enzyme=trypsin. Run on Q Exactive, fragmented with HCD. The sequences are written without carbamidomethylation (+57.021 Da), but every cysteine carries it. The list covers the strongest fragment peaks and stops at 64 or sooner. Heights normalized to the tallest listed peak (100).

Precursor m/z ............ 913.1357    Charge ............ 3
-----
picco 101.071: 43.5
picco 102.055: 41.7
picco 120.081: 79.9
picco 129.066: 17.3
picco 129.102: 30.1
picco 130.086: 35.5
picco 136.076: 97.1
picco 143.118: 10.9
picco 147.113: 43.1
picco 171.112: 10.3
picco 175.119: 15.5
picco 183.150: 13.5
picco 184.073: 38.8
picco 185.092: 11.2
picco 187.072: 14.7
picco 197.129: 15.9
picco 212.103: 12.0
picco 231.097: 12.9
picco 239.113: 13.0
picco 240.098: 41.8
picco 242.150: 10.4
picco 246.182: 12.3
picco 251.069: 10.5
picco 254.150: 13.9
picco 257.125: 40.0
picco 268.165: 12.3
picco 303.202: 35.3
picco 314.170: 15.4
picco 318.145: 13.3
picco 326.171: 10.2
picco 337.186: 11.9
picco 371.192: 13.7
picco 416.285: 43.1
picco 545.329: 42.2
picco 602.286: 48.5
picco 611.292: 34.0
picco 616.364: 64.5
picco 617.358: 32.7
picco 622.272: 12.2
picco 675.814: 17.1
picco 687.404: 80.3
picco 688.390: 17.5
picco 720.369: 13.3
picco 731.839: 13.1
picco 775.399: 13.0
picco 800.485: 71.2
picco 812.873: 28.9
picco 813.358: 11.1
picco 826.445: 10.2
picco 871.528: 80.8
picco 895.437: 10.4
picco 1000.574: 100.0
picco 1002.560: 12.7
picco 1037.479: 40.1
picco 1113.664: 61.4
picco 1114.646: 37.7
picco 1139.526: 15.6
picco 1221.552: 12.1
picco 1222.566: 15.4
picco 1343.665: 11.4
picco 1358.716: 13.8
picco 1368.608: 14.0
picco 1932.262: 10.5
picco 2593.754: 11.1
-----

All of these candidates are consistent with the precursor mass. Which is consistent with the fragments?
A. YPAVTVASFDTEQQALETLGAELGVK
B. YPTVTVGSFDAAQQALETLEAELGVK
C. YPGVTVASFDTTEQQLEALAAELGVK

C. The b and y ion matches total 6 for A, 6 for B and 15 for C.

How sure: 99%
Ions assigned:
- 101.071: imm(Q)
- 102.055: imm(E)
- 120.081: imm(F)
- 129.102: y1-H2O+
- 130.086: y1-NH3+
- 136.076: imm(Y)
- 143.118: int(VA-CO)
- 147.113: y1+
- 171.112: int(VA)
- 231.097: int(TE)
- 242.150: int(QL)
- 246.182: y2+
- 254.150: int(PGV)
- 257.125: int(QQ)
- 303.202: y3+
- 314.170: int(LEA)
- 318.145: b3+
- 371.192: int(QLE)
- 416.285: y4+
- 545.329: y5+
- 616.364: y6+
- 687.404: y7+
- 775.399: b8+
- 800.485: y8+
- 871.528: y9+
- 1000.574: y10+
- 1037.479: b10+
- 1113.664: y11+
- 1368.608: b13+